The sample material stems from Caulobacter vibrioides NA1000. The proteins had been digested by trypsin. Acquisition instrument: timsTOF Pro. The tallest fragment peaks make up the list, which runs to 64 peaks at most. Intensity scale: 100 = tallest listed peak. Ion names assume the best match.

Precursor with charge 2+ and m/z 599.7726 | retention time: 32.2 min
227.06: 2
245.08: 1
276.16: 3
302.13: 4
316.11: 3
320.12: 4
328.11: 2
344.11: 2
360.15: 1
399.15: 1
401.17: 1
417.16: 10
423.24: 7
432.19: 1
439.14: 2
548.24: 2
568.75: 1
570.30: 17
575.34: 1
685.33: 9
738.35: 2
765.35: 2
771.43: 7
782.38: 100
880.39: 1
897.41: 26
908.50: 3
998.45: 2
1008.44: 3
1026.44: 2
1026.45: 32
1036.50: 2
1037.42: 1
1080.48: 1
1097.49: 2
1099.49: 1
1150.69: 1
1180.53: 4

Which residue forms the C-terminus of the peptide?
Residue: arginine (R).

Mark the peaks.
- internal ED-H2O, 227.06
- internal ED, 245.08
- y2, 276.16
- b3, 302.13
- internal AED, 316.11
- internal DPD, 328.11
- internal PDF, 360.15
- b4-H2O, 399.15
- b4, 417.16
- y3, 423.24
- y4, 570.30
- y5, 685.33
- y6-NH3, 765.35
- y6, 782.38
- y7-NH3, 880.39
- y7, 897.41
- y8-H2O, 1008.44
- y8, 1026.45
- y9, 1097.49

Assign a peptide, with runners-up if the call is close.
TAEDPDFFTR (firm)
Probably mixed in: FGDIDVLKHPEELRK, 3+, precursor 599.33. Ions: b3 320.12, b5 548.24, y6 771.43, y7 908.50